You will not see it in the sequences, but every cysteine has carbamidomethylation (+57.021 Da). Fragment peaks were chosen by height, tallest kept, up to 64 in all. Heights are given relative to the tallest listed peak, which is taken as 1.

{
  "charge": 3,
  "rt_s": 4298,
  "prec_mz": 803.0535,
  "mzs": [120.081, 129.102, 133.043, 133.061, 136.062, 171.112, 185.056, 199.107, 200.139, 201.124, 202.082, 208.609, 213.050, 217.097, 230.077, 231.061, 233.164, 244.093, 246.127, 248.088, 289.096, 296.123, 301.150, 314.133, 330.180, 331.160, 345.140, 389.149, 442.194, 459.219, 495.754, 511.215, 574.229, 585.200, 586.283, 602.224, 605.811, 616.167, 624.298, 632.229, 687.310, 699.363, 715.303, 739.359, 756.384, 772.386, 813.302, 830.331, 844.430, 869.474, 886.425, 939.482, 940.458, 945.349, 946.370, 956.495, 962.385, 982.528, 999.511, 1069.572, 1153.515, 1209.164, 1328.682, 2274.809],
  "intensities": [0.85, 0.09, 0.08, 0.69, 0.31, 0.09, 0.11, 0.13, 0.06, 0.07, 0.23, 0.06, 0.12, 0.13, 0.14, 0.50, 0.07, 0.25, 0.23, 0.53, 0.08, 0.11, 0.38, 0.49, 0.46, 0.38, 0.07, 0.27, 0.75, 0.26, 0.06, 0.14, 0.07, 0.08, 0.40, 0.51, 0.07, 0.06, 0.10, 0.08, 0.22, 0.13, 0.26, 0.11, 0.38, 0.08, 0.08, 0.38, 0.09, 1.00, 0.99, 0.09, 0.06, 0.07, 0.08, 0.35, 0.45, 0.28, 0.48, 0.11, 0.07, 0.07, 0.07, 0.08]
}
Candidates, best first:
1. (carb)-SLGLKDDNIIFSVPTDQCIDN: 0.40
Ion assignments:
120.081	F immonium
133.043	C(cam) immonium
133.061	y1
230.077	y2-18
231.061	y2-17
248.088	y2
296.123	int PTD-18
301.150	b3
314.133	int PTD
345.140	int TDQ
389.149	int CID
442.194	int PTDQ
602.224	int PTDQC
632.229	y5-17
715.303	int PTDQCI
772.386	b7
886.425	b8
945.349	y8-17
962.385	y8
999.511	b9
1328.682	b12-18

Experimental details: The biological source of the sample is Mus musculus. enzyme=trypsin. Instrument for these spectra: Q Exactive.